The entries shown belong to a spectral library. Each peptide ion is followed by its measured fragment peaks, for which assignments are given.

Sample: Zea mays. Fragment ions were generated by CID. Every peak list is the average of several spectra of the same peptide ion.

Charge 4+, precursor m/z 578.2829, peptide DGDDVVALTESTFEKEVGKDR
120.082 : 8 immonium F; 143.122 : 4; 145.063 : 18 a2; 173.057 : 20 b2; 175.119 : 13 y1; 215.102 : 8 int. DV; 229.120 : 4 int. EV; 288.086 : 36 b3; 330.128 : 9 int. DDV; 385.104 : 7 b4-H2O;
403.119 : 45 b4; 456.175 : 8; 457.158 : 17; 468.210 : 4; 474.190 : 15 a5; 475.272 : 29 y4; 484.164 : 14 b5-H2O; 502.181 : 33 b5; 554.308 : 6 y9^2+; 574.335 : 26 y5;
601.250 : 7 b6; 603.658 : 9 y16^3+; 604.824 : 12 y10^2+; 648.333 : 29 y11^2+; 654.270 : 6 b7-H2O; 672.272 : 7 b7; 672.315 : 5; 703.373 : 31 y6; 704.359 : 25 y12-NH3^2+; 712.870 : 38 y12^2+;
713.350 : 34 y19^3+; 729.379 : 4; 753.356 : 3; 754.891 : 3 y13-NH3^2+; 763.387 : 100 y13^2+; 763.528 : 3; 764.376 : 12; 819.919 : 65 y14^2+; 831.463 : 32 y7; 832.491 : 6;
846.458 : 4 y15-H2O^2+; 855.442 : 53 y15^2+; 904.976 : 8 y16^2+; 905.481 : 16 y16^2+ iso1; 960.504 : 20 y8; 1107.581 : 15 y9; 1208.638 : 8 y10
Match confidence: 99%

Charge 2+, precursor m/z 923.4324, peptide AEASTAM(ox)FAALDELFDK
272.117 : 18 b3; 331.151 : 15 a4; 359.149 : 19 b4; 409.202 : 41 y3; 442.185 : 26 b5-H2O; 460.199 : 28 b5; 495.210 : 20; 503.242 : 16 a6; 513.223 : 30 b6-H2O; 522.283 : 20 y4;
524.288 : 13; 531.230 : 43 b6; 532.241 : 18 b6 iso1; 651.327 : 25 y5; 658.312 : 11 y11^2+; 660.252 : 25 b7-H2O; 678.264 : 63 b7; 731.364 : 16; 766.349 : 62 y6; 768.344 : 14;
778.858 : 20 y14-H2O^2+; 787.858 : 32 y14^2+; 807.318 : 23 b8-H2O; 823.380 : 56 y15^2+; 823.882 : 62 y15^2+ iso1; 825.334 : 47 b8; 878.356 : 13 b9-H2O; 879.433 : 72 y7; 891.422 : 41 prec-CH4SO^2+; 896.373 : 39 b9;
905.407 : 20; 913.948 : 20; 914.416 : 27 prec-H2O^2+; 914.920 : 38 prec-NH3^2+; 950.468 : 100 y8; 967.404 : 31 b10; 1021.504 : 89 y9; 1023.528 : 12; 1080.488 : 27 b11; 1168.575 : 50 y10;
1315.610 : 43 y11; 1386.649 : 24 y12
Match confidence: 99%

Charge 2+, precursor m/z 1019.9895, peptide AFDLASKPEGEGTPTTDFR
279.126 : 24; 322.179 : 35 y2; 323.179 : 24; 334.130 : 85 b3; 445.233 : 20; 447.216 : 19 b4; 518.252 : 65 b5; 527.275 : 42; 549.262 : 30; 575.204 : 19;
588.267 : 15; 605.289 : 35 b6; 607.291 : 18; 669.305 : 22; 717.834 : 22 y13^2+; 718.334 : 29 y6-H2O; 733.371 : 94 b7; 734.389 : 22; 736.349 : 55 y6; 752.308 : 18;
761.354 : 25 y14^2+; 761.843 : 39 y14^2+ iso1; 817.440 : 20; 858.406 : 14; 879.407 : 18; 891.387 : 26; 894.412 : 24 y8; 910.924 : 62 y17^2+; 936.856 : 35; 945.374 : 21;
965.411 : 41; 965.931 : 40; 972.921 : 23; 976.457 : 25; 986.932 : 25; 987.931 : 53; 989.799 : 30; 1010.973 : 54 prec-H2O^2+; 1011.459 : 43 prec-NH3^2+; 1011.528 : 28;
1011.994 : 14; 1015.224 : 25; 1015.596 : 20; 1021.803 : 19; 1021.880 : 30; 1022.354 : 15; 1022.430 : 19; 1022.497 : 88; 1023.061 : 18; 1023.344 : 31;
1023.630 : 15; 1023.939 : 14; 1024.954 : 15; 1026.126 : 14; 1029.373 : 33; 1031.323 : 19; 1080.483 : 20 y10; 1208.342 : 19; 1285.588 : 14 b13-H2O; 1304.630 : 15;
1306.574 : 65 y12; 1307.571 : 100 y12 iso1; 1309.581 : 13; 1316.401 : 18
Match confidence: 99%

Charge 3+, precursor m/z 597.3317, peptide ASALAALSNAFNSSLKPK
244.161 : 21 y2; 396.219 : 19 b5-H2O; 653.348 : 36 y12^2+; 656.434 : 27; 659.397 : 36 y6; 688.873 : 72 y13^2+; 724.386 : 100 y14^2+; 743.417 : 37; 773.441 : 53 y7; 780.931 : 34 y15^2+;
816.447 : 34 y16^2+; 920.508 : 60 y8; 991.544 : 24 y9; 1012.603 : 20; 1105.592 : 34 y10; 1192.618 : 29 y11
Match confidence: 99%